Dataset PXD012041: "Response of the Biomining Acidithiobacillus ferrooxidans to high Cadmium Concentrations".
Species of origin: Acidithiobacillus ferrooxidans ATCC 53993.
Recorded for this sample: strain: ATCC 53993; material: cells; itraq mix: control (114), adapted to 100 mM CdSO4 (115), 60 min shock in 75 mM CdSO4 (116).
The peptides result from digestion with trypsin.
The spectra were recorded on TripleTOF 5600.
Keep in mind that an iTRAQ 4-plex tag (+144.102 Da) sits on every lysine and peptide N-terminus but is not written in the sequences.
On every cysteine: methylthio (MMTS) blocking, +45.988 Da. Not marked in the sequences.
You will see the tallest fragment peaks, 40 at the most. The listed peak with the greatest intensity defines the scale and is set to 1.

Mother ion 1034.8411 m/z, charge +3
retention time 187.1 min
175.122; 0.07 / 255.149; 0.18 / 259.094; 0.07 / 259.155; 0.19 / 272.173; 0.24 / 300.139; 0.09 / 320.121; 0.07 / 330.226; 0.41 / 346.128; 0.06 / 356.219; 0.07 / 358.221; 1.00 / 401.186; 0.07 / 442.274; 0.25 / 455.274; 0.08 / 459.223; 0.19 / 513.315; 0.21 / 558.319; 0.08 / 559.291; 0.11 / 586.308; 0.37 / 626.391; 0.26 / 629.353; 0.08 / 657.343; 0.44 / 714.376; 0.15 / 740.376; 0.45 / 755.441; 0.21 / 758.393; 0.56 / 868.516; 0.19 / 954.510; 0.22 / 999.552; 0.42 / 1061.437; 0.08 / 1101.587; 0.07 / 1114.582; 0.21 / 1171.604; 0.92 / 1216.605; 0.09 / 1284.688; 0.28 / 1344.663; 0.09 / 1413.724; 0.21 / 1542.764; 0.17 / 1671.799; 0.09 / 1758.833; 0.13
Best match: GGVPMATPVFDGASEEEIGDMLELAGLPR
Reliability: 99%
Precursor mass error: -5.0 ppm
Source protein: DNA-directed RNA polymerase subunit beta (rpoB, B5ELX2)
Neutral mass: 3101.501 Da
Stretches of unproven order: G1-G2, P8-V9, G12-A13, G26-L27
Peaks accounted for: y1+ = 175.122, y2-NH3+ = 255.149, b2+ = 259.155, y2+ = 272.173, FDG internal = 320.121, a3+ = 330.226, b3+ = 358.221, y4+ = 442.274, b4+ = 455.274, PVFD internal = 459.223, y5+ = 513.315, b5+ = 586.308, y6+ = 626.391, a6+ = 629.353, b6+ = 657.343, b7-H2O+ = 740.376, y7+ = 755.441, b7+ = 758.393, y8+ = 868.516, b9+ = 954.510, y9+ = 999.552, b10+ = 1101.587, y10+ = 1114.582, y11+ = 1171.604, b11+ = 1216.605, y12+ = 1284.688, b13+ = 1344.663, y13+ = 1413.724, y14+ = 1542.764, y15+ = 1671.799, y16+ = 1758.833